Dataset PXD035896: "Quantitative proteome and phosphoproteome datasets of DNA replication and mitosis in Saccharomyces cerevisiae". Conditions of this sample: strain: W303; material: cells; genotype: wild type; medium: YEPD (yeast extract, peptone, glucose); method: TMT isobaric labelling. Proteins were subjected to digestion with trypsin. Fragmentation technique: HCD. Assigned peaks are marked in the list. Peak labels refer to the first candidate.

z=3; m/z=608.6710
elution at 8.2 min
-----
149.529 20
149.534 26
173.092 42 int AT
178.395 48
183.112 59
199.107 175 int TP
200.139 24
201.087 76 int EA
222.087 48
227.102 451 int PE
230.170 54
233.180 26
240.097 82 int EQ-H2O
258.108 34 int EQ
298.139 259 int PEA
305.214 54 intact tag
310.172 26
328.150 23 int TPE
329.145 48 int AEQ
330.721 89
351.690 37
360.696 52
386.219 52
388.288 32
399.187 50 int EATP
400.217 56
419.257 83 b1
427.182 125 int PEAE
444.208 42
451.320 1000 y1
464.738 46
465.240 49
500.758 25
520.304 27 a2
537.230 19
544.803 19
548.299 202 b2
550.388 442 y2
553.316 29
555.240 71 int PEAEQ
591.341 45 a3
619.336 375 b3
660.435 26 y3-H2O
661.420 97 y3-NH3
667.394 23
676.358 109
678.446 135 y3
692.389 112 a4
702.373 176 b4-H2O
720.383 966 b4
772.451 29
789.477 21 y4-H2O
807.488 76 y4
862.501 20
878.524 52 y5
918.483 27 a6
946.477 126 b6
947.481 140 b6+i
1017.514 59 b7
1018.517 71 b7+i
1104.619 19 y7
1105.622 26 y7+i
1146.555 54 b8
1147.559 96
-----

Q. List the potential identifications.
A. (+304.21)-NEATPEAEQVK(+304.21)
Confidence in the match: confident

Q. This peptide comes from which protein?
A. Protein ZEO1 (ZEO1, Q08245), residues 46 to 56.

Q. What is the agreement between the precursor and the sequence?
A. Calculated m/z: 608.6713; error: -0.6 ppm.

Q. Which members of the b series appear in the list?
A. b1, b2, b3, b4, b6, b7 and b8.

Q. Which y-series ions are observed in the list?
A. y1, y2, y3, y4, y5 and y7.